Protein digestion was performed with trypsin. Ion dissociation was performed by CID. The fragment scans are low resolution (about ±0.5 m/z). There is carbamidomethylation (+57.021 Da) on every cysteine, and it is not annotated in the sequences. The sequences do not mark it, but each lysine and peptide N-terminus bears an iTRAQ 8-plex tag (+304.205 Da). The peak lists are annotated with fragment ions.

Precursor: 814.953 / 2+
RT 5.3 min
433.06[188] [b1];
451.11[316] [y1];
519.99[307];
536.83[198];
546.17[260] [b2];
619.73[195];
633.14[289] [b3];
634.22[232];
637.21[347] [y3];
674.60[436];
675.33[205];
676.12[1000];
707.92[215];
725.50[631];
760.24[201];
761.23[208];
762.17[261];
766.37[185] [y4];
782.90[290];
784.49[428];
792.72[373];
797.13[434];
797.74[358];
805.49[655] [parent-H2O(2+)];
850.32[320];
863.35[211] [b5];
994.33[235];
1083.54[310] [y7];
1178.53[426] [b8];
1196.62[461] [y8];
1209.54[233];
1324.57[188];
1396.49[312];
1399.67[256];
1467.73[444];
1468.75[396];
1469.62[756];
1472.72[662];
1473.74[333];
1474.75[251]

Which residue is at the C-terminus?
Lysine, symbol K.

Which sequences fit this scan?
1. QISTEEGEK - 98%

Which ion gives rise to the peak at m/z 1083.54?
The peak at m/z 1083.54 is the ion y7, which here means the last 7 residues (STEEGEK), charge 1+.

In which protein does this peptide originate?
GTP-binding protein YPT6 (YPT6, Q99260), residues 133 to 141.

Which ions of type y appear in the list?
y1, y3, y4, y7 and y8.